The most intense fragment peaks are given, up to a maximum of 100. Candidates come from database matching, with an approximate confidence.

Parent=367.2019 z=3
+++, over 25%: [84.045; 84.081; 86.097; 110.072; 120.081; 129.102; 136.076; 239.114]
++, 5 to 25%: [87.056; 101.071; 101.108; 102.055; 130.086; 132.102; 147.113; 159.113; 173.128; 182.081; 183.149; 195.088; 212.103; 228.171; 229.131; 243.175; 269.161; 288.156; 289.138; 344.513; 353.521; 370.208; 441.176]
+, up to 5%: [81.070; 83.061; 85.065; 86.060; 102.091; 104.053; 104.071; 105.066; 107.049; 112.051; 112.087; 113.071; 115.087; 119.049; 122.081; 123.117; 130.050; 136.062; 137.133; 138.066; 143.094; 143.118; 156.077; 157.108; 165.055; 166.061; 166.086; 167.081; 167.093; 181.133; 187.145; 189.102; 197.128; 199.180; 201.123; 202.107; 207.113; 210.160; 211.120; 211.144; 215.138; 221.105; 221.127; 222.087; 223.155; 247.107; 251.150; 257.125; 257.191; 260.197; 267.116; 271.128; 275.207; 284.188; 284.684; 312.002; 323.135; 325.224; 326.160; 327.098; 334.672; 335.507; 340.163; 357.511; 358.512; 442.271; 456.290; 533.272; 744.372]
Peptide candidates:
1. KVPNQYTHL (very high)
Formula: C50H78N14O14
Calculated mass: 1098.5822 Da
Precursor error: +1.5 ppm
Bond coverage: 6 of 8
Source protein: Rab3 GTPase-activating protein catalytic subunit (RAB3GAP1, Q15042)
Protein positions: 197-205
Taxon: Homo sapiens
Ion assignments: 84.045 is Q-NH3 immonium, 84.081 is K-NH3 immonium, 86.097 is L/I immonium, 87.056 is N immonium, 101.071 is Q immonium, 101.108 is a(1)+, 110.072 is H immonium, 132.102 is y(1)+, 136.076 is Y immonium, 210.160 is b(2)-H2O+, 211.144 is b(2)-NH3+, 228.171 is b(2)+, 251.150 is y(2)-H2O+, 269.161 is y(2)+, 325.224 is b(3)+, 340.163 is int. PNQ, 370.208 is y(3)+, 533.272 is y(4)+

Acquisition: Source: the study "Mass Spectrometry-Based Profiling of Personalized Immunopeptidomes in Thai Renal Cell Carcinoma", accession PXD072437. The sample was prepared from Homo sapiens. Conditions of this sample: material: kidney tumour tissue; clinical group: renal cell carcinoma; extract: HLA class I immunopeptides (W6/32 immunoprecipitation); fraction: 1. Sample preparation did not include digestion with a protease. Acquisition was done on Q Exactive HF.